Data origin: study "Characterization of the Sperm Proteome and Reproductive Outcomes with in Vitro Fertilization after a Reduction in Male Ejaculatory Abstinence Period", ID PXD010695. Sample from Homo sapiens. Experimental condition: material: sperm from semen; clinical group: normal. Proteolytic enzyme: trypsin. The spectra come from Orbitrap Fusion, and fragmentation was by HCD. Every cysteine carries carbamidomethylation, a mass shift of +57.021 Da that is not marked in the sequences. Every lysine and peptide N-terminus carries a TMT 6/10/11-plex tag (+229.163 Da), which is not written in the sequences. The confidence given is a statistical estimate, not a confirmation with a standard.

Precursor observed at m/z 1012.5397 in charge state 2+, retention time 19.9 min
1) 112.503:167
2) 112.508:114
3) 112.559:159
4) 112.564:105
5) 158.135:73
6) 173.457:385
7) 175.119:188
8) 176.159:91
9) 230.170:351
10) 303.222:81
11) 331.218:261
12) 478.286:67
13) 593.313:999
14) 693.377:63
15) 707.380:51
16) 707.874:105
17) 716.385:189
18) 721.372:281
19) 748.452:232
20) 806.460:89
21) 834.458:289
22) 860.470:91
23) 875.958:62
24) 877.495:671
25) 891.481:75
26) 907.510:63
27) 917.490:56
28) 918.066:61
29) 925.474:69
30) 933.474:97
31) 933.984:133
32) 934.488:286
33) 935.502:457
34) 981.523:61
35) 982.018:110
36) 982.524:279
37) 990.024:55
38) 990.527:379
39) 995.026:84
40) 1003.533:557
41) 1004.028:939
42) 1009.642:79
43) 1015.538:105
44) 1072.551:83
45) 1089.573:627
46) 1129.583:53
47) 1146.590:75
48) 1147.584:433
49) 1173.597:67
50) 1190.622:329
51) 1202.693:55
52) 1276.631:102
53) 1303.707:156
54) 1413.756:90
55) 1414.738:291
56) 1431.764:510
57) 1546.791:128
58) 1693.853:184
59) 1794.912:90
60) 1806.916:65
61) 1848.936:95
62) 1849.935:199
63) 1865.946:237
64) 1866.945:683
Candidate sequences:
#1 TFDQLTPDESKER (99%)
Formula: C82[13C]8H144N20[15N]2O30
Precursor error: +1.0 ppm
Intensity explained: 68%
Protein: Reticulocalbin-1 (RCN1, Q15293)
Residues: 71-83
Species: Homo sapiens
Observed mass: 2023.065 Da
Matched peaks: 175.119: y1 | 748.452: y4 | 877.495: y5 | 1089.573: y7 | 1190.622: y8 | 1303.707: y9 | 1431.764: y10 | 716.385: y10^2 | 1546.791: y11 | 1693.853: y12 | 331.218: b1 | 478.286: b2 | 593.313: b3 | 721.372: b4 | 834.458: b5 | 935.502: b6 | 1147.584: b8 | 1276.631: b9 | 925.474: b12^2 | 860.470: y5-NH3 | 1072.551: y7-NH3 | 1173.597: y8-NH3 | 1413.756: y10-H2O | 1414.738: y10-NH3 | 707.380: y10-H2O^2 | 707.874: y10-NH3^2 | 917.490: b6-H2O | 1015.538: b7-NH3 | 303.222: a1 | 693.377: a4 | 806.460: a5 | 907.510: a6 | 1003.533: prec-H2O^2 | 1004.028: prec-NH3^2 | 230.170: whole tag